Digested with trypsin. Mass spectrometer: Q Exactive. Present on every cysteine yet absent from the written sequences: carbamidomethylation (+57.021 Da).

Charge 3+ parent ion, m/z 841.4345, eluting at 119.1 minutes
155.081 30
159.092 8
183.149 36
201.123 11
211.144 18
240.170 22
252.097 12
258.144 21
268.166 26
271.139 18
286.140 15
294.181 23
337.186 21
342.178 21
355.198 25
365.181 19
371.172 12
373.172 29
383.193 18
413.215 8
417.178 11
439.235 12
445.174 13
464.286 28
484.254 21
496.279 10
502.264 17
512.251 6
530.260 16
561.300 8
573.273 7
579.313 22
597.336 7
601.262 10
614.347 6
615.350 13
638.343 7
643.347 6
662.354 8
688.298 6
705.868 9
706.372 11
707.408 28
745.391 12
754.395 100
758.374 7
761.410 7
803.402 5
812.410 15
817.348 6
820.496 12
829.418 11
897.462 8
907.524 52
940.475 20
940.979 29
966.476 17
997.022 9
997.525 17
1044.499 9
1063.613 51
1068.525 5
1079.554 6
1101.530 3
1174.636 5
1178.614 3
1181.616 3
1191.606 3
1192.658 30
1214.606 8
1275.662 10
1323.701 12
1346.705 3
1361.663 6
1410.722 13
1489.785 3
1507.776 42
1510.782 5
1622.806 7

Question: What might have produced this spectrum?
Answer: FDGPIISGLDPSMEGVSLKDGLFK
How sure: confident, 99%

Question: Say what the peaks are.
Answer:
GP internal 155.081
PI-CO internal 183.149
IS internal 201.123
PI internal 211.144
ISG internal 258.144
GPI internal 268.166
GLD internal 286.140
y2 294.181
SGLD internal 373.172
DGPI internal 383.193
b4 417.178
PSME internal 445.174
y4 464.286
a5 502.264
b5-H2O 512.251
b5 530.260
y5-H2O 561.300
y5 579.313
PSMEGV internal 601.262
a6 615.350
b6 643.347
y12^2+ 662.354
y13^2+ 705.868
y13^2+ isotope 706.372
y6 707.408
y14-H2O^2+ 745.391
y14^2+ 754.395
y15-NH3^2+ 803.402
y7 820.496
y8 907.524
y18^2+ 940.475
y18^2+ isotope 940.979
y19^2+ 997.022
y19^2+ isotope 997.525
y10 1063.613
y11-H2O 1174.636
y11 1192.658
y12 1323.701
y13 1410.722
y14 1507.776
y15 1622.806

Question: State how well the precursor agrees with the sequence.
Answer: We calculate m/z 841.4331, so the error is +1.7 ppm.

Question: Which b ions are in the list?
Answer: b4, b5 and b6.